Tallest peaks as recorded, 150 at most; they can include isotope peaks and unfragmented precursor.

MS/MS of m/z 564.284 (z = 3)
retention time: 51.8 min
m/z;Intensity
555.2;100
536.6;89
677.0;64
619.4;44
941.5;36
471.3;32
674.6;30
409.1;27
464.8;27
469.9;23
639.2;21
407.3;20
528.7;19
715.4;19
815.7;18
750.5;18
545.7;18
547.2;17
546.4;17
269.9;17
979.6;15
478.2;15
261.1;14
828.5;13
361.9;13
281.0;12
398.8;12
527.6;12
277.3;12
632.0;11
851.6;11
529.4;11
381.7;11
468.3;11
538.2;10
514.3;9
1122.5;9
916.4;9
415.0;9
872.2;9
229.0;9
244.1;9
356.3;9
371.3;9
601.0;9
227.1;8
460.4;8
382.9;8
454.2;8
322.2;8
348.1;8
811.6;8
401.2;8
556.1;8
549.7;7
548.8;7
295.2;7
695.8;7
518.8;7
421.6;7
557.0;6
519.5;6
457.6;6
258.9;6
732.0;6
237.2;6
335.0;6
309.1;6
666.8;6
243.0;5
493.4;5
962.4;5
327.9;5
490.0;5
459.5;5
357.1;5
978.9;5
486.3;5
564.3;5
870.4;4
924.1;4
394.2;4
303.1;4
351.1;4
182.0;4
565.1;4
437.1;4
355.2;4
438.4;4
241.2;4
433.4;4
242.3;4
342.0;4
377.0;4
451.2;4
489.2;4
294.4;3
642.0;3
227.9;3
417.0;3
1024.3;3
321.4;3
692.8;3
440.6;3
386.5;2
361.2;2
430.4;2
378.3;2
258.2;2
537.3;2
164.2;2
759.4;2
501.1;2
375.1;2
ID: DINELQDIMPEVFK
Conf.: highly likely, 90%
Also possible: n/a
Modifications: none
Elemental formula: C75H119N17O25S
Residues the ladder does not order: D1-I2, N3-Q6, P10-K14
What each peak is: 619.4 is y5 | 750.5 is y6 | 490.0 is y8^2 | 732.0 is y12^2 | 828.5 is b7 | 415.0 is b7^2 | 941.5 is b8 | 471.3 is b8^2 | 536.6 is b9^2 | 277.3 is y2-NH3 | 454.2 is b4-H2O

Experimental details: Species listed for the study: Acetobacterium wieringae and Anaerotignum neopropionicum DSM 3847. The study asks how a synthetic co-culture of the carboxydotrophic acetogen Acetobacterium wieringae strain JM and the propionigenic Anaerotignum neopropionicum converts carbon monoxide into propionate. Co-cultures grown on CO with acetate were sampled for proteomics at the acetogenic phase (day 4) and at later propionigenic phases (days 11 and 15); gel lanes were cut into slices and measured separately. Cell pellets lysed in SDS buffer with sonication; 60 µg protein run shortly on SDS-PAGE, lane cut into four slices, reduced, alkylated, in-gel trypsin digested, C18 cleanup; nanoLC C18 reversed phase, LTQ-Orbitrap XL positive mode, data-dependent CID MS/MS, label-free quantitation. The sample: strain: Acetobacterium wieringae strain JM + Anaerotignum neopropionicum DSM 3847; material: cell pellet; treatment: carbon monoxide with 20 mM acetate; medium: basal medium with 1 mM formate, 0.1 g/L yeast extract, 20 mM acetate, CO/N2/CO2 (50:30:20) headspace; time: day 15; extract: SDS lysate, in-gel trypsin digest; fraction: gel slice 1. Protein cleavage by trypsin. How were the ions fragmented? By CID. Fragment tolerance: 0.5 m/z.